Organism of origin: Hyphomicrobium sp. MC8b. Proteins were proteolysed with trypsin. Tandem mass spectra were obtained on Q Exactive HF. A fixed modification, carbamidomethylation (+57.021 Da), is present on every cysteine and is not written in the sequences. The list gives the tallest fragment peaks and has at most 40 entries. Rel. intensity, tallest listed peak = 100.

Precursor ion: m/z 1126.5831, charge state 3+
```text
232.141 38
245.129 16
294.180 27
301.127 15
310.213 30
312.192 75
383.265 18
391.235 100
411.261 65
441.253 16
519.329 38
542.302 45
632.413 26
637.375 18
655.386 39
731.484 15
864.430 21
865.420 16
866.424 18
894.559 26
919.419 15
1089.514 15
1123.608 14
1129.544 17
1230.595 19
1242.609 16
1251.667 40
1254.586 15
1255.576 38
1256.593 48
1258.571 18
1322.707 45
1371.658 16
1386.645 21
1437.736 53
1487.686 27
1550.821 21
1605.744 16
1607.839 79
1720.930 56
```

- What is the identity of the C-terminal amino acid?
  Lysine (K)

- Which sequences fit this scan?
  #1 TPIVMLTGNTSDADQILGLDAGANDYVLKPFK, 0.99

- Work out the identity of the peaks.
  y2 294.180
y3 391.235
y4 519.329
y5 632.413
y6 731.484
y9 1123.608
y11 1251.667
y12 1322.707
y13 1437.736
y14 1550.821
y15 1607.839
y16 1720.930
b3 312.192
b4 411.261
b5 542.302
b6 655.386
b12 1230.595
b6-18 637.375
a4 383.265
PF internal 245.129
PIV internal 310.213
PIVM internal 441.253